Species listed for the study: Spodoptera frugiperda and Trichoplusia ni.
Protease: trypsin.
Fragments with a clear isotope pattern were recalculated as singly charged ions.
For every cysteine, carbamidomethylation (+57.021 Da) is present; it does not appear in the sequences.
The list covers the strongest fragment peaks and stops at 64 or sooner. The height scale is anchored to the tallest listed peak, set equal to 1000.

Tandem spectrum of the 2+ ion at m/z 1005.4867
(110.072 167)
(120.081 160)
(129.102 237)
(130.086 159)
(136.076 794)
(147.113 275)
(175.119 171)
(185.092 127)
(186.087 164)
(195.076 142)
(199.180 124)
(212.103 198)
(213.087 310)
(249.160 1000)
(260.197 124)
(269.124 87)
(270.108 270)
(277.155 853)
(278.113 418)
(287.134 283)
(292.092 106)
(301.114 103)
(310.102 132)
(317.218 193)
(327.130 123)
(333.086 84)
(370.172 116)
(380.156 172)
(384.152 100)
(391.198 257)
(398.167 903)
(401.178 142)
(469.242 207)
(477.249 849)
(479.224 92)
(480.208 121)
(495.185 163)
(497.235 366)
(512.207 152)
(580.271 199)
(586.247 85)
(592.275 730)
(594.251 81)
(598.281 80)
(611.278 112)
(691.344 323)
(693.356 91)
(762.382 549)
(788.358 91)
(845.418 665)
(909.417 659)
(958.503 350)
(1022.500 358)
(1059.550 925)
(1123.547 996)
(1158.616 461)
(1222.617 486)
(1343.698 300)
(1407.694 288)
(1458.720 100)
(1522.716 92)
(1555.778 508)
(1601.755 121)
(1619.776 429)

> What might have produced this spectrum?
IYNPDGQVTIM(+15.99)AVDCGLK, 0.99

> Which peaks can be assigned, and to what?
129.102 -> y1-18, 130.086 -> y1-17, 136.076 -> imm Y, 147.113 -> y1, 185.092 -> internal-PD-28, 186.087 -> internal-GQ, 212.103 -> internal-NP, 213.087 -> internal-PD, 249.160 -> a2, 260.197 -> y2, 270.108 -> internal-PDG, 277.155 -> b2, 278.113 -> internal-YN, 301.114 -> internal-DGQ, 317.218 -> y3, 327.130 -> internal-NPD, 333.086 -> internal-DCG, 384.152 -> internal-NPDG, 391.198 -> b3, 398.167 -> internal-PDGQ, 477.249 -> y4, 497.235 -> internal-PDGQV, 586.247 -> b5-17, 592.275 -> y5, 598.281 -> internal-PDGQVT, 691.344 -> y6, 762.382 -> y7, 788.358 -> b7, 845.418 -> y8-64, 909.417 -> y8, 958.503 -> y9-64, 1022.500 -> y9, 1059.550 -> y10-64, 1123.547 -> y10, 1158.616 -> y11-64, 1222.617 -> y11, 1343.698 -> y13-64, 1407.694 -> y13, 1458.720 -> y14-64, 1522.716 -> y14, 1555.778 -> y15-64, 1601.755 -> y15-18, 1619.776 -> y15

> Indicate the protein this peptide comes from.
Beta-galactosidase (SFRICE_014378, A0A2H1WN59, Spodoptera frugiperda), residues 881 to 898; the same sequence is also encoded elsewhere (other genes: 2).